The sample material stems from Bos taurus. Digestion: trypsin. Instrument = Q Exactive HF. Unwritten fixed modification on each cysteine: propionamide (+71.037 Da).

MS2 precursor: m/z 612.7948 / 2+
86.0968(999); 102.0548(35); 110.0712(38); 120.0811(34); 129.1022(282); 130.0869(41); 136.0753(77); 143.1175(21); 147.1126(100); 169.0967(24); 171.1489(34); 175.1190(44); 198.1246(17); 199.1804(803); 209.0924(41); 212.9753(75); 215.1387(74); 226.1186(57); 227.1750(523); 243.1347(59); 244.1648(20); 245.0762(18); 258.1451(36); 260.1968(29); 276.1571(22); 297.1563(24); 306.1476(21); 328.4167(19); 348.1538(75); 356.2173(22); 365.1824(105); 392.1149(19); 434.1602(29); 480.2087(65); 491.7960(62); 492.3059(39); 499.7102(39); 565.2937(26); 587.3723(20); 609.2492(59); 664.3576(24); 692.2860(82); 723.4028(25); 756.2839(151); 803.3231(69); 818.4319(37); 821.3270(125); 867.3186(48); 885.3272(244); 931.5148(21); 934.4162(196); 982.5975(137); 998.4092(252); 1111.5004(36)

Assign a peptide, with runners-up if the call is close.
LLIEM(+15.99)EDW(+31.99)K, 90%

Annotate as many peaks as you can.
147.1126 y1, 365.1824 y2, 480.2087 y3, 609.2492 y4, 756.2839 y5, 885.3272 y6, 998.4092 y7, 499.7102 y7^2+, 1111.5004 y8, 227.1750 b2, 129.1022 y1-H2O, 130.0869 y1-NH3, 348.1538 y2-NH3, 692.2860 y5-CH4SO, 821.3270 y6-CH4SO, 867.3186 y6-H2O, 434.1602 y6-H2O^2+, 934.4162 y7-CH4SO, 199.1804 a2, 215.1387 IE-CO internal, 243.1347 IE internal, 245.0762 ED internal, 356.2173 LIE internal, 392.1149 M(+15.99)ED internal, 86.0968 L/I immonium, 102.0548 E immonium

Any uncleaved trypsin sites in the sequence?
No missed sites.

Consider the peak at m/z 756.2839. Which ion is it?
m/z 756.2839 represents y5, namely the last 5 residues (MEDWK), charge 1+.

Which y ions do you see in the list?
y1, y2, y3, y4, y5, y6, y7 and y8.